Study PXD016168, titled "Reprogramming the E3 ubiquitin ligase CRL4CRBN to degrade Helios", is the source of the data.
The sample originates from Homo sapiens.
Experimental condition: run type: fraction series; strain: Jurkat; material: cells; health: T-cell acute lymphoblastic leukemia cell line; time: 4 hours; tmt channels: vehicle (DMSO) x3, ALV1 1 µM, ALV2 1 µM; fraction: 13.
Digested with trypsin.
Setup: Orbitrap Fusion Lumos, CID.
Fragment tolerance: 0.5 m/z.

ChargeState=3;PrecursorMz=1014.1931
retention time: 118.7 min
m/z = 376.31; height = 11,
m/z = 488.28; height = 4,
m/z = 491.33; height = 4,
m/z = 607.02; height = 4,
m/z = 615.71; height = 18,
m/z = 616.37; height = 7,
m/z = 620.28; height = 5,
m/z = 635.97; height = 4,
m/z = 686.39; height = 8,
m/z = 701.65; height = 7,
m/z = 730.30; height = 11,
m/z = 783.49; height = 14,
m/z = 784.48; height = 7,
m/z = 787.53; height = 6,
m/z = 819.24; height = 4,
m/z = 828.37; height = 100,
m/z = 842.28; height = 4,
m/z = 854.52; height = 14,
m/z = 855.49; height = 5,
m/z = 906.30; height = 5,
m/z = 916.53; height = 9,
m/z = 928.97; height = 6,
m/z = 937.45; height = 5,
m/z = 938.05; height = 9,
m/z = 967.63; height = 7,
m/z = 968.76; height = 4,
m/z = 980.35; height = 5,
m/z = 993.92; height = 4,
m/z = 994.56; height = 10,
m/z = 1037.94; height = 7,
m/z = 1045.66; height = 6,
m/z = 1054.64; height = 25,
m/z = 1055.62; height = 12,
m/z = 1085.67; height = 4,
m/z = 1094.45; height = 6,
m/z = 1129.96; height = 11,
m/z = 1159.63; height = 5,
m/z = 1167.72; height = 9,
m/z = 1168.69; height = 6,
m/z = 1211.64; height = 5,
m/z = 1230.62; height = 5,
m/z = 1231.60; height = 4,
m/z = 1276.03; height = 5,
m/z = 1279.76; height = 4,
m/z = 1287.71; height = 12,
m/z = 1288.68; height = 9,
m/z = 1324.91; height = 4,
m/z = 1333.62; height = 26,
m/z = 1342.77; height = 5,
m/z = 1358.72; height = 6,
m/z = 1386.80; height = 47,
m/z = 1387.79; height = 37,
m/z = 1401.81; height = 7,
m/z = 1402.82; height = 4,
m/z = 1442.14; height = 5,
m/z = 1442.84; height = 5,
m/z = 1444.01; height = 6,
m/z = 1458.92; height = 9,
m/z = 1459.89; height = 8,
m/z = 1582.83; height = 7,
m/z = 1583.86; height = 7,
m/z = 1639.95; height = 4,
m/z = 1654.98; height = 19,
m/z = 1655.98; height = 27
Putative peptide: [+229.1629]-QEQATEENAGVPVGPHLSLAYEDK[+229.1629]
Estimated confidence: 99%
Error: +0.7 ppm; Share of listed intensity explained: 72%; Bond coverage: 18 of 23; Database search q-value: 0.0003; Precursor neutral mass: 3039.557 Da; Stretches of unproven order: Q1-A4, P12-V13, P15-H16
Assigned peaks:
m/z = 376.31; height = 11; ann = y1,
m/z = 488.28; height = 4; ann = ?,
m/z = 491.33; height = 4; ann = y2,
m/z = 607.02; height = 4; ann = ?,
m/z = 615.71; height = 18; ann = ?,
m/z = 616.37; height = 7; ann = ?,
m/z = 620.28; height = 5; ann = y3,
m/z = 635.97; height = 4; ann = ?,
m/z = 686.39; height = 8; ann = b4,
m/z = 701.65; height = 7; ann = y10++,
m/z = 730.30; height = 11; ann = y11++,
m/z = 783.49; height = 14; ann = y4,
m/z = 784.48; height = 7; ann = y4 isotope,
m/z = 787.53; height = 6; ann = b5,
m/z = 819.24; height = 4; ann = ?,
m/z = 828.37; height = 100; ann = y13++,
m/z = 842.28; height = 4; ann = ?,
m/z = 854.52; height = 14; ann = y5,
m/z = 855.49; height = 5; ann = y5 isotope,
m/z = 906.30; height = 5; ann = y15++,
m/z = 916.53; height = 9; ann = b6,
m/z = 928.97; height = 6; ann = ?,
m/z = 937.45; height = 5; ann = b16++,
m/z = 938.05; height = 9; ann = ?,
m/z = 967.63; height = 7; ann = y6,
m/z = 968.76; height = 4; ann = y6 isotope,
m/z = 980.35; height = 5; ann = ?,
m/z = 993.92; height = 4; ann = ?,
m/z = 994.56; height = 10; ann = ?,
m/z = 1037.94; height = 7; ann = ?,
m/z = 1045.66; height = 6; ann = b7,
m/z = 1054.64; height = 25; ann = y7,
m/z = 1055.62; height = 12; ann = y7 isotope,
m/z = 1085.67; height = 4; ann = ?,
m/z = 1094.45; height = 6; ann = ?,
m/z = 1129.96; height = 11; ann = b20++,
m/z = 1159.63; height = 5; ann = b8,
m/z = 1167.72; height = 9; ann = y8,
m/z = 1168.69; height = 6; ann = y8 isotope,
m/z = 1211.64; height = 5; ann = ?,
m/z = 1230.62; height = 5; ann = b9,
m/z = 1231.60; height = 4; ann = b9 isotope,
m/z = 1276.03; height = 5; ann = ?,
m/z = 1279.76; height = 4; ann = ?,
m/z = 1287.71; height = 12; ann = b10,
m/z = 1288.68; height = 9; ann = b10 isotope,
m/z = 1324.91; height = 4; ann = ?,
m/z = 1333.62; height = 26; ann = ?,
m/z = 1342.77; height = 5; ann = ?,
m/z = 1358.72; height = 6; ann = a11,
m/z = 1386.80; height = 47; ann = b11,
m/z = 1387.79; height = 37; ann = b11 isotope,
m/z = 1401.81; height = 7; ann = y10,
m/z = 1402.82; height = 4; ann = y10 isotope,
m/z = 1442.14; height = 5; ann = ?,
m/z = 1442.84; height = 5; ann = ?,
m/z = 1444.01; height = 6; ann = ?,
m/z = 1458.92; height = 9; ann = y11,
m/z = 1459.89; height = 8; ann = y11 isotope,
m/z = 1582.83; height = 7; ann = b13,
m/z = 1583.86; height = 7; ann = b13 isotope,
m/z = 1639.95; height = 4; ann = b14,
m/z = 1654.98; height = 19; ann = y13,
m/z = 1655.98; height = 27; ann = ?